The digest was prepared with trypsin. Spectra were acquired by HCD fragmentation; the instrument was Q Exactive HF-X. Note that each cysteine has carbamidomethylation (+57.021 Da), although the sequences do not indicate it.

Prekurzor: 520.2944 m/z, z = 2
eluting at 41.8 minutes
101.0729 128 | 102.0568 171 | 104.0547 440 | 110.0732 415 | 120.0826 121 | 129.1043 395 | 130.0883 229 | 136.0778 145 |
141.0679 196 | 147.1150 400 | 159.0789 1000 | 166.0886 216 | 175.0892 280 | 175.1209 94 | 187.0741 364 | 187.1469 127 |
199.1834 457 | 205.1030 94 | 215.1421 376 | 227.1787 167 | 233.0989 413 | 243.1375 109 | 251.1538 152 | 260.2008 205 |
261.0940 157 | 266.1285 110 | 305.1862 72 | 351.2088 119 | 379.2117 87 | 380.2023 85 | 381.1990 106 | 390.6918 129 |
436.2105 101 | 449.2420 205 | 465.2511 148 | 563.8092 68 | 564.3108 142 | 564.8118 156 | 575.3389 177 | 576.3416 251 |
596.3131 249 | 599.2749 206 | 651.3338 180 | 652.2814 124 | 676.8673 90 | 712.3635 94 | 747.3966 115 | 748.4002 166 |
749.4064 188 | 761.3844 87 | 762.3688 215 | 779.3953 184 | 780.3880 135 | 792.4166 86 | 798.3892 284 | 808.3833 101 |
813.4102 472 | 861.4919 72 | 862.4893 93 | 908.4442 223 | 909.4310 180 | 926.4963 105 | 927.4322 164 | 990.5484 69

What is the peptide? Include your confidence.
ILTLYSSDK
Probability correct: 0.99
Alternatives: n/a

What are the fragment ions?
129.10 y1-H2O; 130.09 y1-NH3; 136.08 Imm-Y; 147.12 y1; 199.18 a2; 227.18 b2; 436.21 y4; 599.27 y5; 712.36 y6; 813.41 y7; 926.50 y8
Further peaks fit a co-eluting peptide: MEQWNGFK, charge 2, m/z 520.25; its peaks: 261.09 b2; 351.21 y3; 465.25 y4; 651.33 y5; 779.40 y6; 908.44 y7